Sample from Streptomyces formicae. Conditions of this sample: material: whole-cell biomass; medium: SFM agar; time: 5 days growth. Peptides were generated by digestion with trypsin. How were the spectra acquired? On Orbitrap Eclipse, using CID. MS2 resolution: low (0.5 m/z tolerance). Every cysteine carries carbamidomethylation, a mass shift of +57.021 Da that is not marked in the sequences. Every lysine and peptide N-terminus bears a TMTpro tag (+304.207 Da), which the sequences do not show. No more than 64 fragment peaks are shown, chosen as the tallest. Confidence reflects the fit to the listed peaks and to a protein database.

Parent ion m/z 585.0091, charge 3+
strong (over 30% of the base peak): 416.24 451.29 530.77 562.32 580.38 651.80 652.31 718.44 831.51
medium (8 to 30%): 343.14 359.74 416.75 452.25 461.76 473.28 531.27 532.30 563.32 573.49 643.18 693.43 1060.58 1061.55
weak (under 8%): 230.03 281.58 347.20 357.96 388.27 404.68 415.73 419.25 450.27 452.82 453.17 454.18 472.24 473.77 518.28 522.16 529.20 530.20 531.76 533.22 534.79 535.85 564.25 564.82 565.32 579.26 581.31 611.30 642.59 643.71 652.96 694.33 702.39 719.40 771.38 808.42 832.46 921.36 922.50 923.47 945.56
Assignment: NIWINDLEK (prob. 99%)
Chemical formula: C68[13C]14H131N15[15N]4O22
Monoisotopic mass: 1752.0067 Da
Error: -0.7 ppm
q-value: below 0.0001
Protein: 5-methyltetrahydropteroyltriglutamate--homocysteine methyltransferase (metE, A0A291QLD3)
Location: 306-314
Interpreted peaks: 347.20 = y3++ | 359.74 = b3++ | 404.68 = y4++ | 416.24 = b4++ | 419.25 = b1 | 451.29 = y1 | 452.25 = y1 isotope | 452.82 = y5-H2O++ | 461.76 = y5++ | 473.28 = b5++ | 518.28 = y6++ | 530.77 = b6++ | 562.32 = y2-H2O | 580.38 = y2 | 581.31 = y2 isotope | 611.30 = y7++ | 651.80 = b8++ | 693.43 = y3 | 694.33 = y3 isotope | 718.44 = b3 | 719.40 = b3 isotope | 808.42 = y4 | 831.51 = b4 | 832.46 = b4 isotope | 922.50 = y5 | 923.47 = y5 isotope | 945.56 = b5 | 1060.58 = b6 | 1061.55 = b6 isotope